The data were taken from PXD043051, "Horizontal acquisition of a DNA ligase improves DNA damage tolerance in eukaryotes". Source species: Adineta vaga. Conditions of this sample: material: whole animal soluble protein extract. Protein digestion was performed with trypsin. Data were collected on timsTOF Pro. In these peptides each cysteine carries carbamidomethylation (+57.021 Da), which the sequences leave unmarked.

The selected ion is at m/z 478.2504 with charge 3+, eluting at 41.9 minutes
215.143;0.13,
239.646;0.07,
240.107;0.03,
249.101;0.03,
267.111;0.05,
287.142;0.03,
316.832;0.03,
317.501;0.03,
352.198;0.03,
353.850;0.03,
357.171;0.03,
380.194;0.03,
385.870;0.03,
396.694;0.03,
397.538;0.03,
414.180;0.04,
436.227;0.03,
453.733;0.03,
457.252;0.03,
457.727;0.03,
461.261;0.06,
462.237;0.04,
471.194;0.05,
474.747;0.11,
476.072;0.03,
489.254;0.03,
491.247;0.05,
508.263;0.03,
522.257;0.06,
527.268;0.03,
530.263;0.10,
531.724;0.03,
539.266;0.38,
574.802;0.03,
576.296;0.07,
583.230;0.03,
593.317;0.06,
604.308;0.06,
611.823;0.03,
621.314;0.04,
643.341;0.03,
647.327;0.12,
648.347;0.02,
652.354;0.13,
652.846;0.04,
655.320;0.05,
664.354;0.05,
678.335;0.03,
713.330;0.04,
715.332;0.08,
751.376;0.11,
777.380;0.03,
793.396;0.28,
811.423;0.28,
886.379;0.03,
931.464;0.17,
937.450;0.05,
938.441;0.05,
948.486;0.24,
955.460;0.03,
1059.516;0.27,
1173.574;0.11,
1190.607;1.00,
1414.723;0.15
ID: EIIEHFADFRR, very high, 99%
Formula: C65H97N19O18
Theoretical neutral mass: 1431.7259 Da
Error: +2.4 ppm
Explained intensity: 73%
Cleavages seen: 8 of 10
Observed mass: 1431.729 Da
Order taken from the database: F9-R11
Peak identities: 239.65: y3^2 | 593.32: y4 | 664.35: y5 | 811.42: y6 | 948.49: y7 | 474.75: y7^2 | 539.27: y8^2 | 1190.61: y9 | 397.54: y9^3 | 652.35: y10^2 | 955.46: b8 | 461.26: y3-NH3 | 576.30: y4-NH3 | 647.33: y5-NH3 | 793.40: y6-H2O | 931.46: y7-NH3 | 1059.52: y8-H2O | 530.26: y8-H2O^2 | 1173.57: y9-NH3 | 643.34: y10-H2O^2 | 604.31: b5-H2O | 751.38: b6-H2O | 937.45: b8-H2O | 249.10: EH-H2O internal | 267.11: EH internal | 380.19: IEH internal | 414.18: EHF internal